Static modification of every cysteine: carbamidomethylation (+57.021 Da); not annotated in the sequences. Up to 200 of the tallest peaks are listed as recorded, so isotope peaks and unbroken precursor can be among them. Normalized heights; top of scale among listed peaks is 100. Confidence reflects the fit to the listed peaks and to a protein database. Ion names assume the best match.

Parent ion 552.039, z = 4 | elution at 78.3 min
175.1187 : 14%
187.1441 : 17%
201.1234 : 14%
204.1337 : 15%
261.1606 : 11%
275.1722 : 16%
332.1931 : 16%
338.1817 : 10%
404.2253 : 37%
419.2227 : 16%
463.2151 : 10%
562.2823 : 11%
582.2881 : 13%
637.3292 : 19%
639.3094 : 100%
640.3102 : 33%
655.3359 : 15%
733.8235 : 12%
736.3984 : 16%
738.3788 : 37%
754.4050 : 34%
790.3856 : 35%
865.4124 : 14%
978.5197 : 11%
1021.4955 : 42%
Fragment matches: 639.3094 -> y7 | 1021.4955 -> b10 | 738.3788 -> y8 | 640.3102 -> y7 isotope | 275.1722 -> y3 | 419.2227 -> y5 | 332.1931 -> y4 | 204.1337 -> y2 | 201.1234 -> internal VT | 582.2881 -> y6 | 338.1817 -> internal TVH
Putative peptide: GVTVHINQGDIYGIVGYSGAGK
Match confidence: strong
Mods: none; Formula: C98H153N27O31; Calculated monoisotopic mass: 2204.1226 Da; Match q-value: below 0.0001; Protein match: Methionine import ATP-binding protein MetN (metN, Q93DA2); Location: 27-48; Precursor neutral mass: 2204.127 Da

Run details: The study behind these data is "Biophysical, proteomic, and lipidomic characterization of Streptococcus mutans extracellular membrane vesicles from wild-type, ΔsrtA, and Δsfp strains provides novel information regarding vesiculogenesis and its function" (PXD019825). Derived from Streptococcus mutans serotype C. Experimental condition: material: cytoplasmic membrane; medium: Terleckyj defined medium; genotype: srtA deletion. Digestion enzyme: trypsin. Measured on Q Exactive HF.